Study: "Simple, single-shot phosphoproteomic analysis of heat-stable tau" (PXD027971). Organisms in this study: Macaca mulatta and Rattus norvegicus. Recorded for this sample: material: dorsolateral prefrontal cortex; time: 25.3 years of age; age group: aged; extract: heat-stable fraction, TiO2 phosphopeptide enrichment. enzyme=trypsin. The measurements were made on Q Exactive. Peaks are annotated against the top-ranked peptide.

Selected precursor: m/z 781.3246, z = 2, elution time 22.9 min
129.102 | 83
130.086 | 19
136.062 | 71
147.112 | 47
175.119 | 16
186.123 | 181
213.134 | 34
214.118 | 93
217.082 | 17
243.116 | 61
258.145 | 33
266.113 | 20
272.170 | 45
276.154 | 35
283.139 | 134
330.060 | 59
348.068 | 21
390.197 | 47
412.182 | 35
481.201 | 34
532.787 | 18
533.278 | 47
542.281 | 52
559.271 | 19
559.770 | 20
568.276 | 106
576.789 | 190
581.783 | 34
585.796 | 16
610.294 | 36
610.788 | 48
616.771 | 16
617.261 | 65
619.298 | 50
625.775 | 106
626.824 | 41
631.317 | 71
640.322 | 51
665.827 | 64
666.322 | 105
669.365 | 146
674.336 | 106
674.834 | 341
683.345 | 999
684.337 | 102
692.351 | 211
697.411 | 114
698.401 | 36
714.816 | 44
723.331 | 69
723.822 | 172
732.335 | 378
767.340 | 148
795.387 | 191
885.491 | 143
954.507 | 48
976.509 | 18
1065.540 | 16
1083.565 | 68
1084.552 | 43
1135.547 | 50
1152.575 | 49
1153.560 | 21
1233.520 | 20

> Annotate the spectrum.
| m/z | ion |
|---|---|
| 147.112 | y1 +K |
| 276.154 | y2 +E |
| 390.197 | y3 +N |
| 885.491 | y7 |
| 214.118 | b2 +NV |
| 129.102 | y1-H2O |
| 130.086 | y1-NH3 |
| 258.145 | y2-H2O |
| 954.507 | y8-H3PO4 |
| 542.281 | y9-H3PO4^2+ |
| 625.775 | y10-H3PO4^2+ |
| 283.139 | b3-H3PO4 |
| 412.182 | b4-H3PO4 |
| 186.123 | a2 |
| 732.335 | precursor-H3PO4^2+ |

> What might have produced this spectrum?
NVS(+79.97)ES(+79.97)PNRKNEK
ID confidence: very strong, 99%

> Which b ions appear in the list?
b2.

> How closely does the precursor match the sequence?
m/z (calc) = 781.3240; error = +0.8 ppm.

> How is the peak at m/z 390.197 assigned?
Peak at m/z 390.197, assigned y3: the last 3 residues (NEK), charge 1+.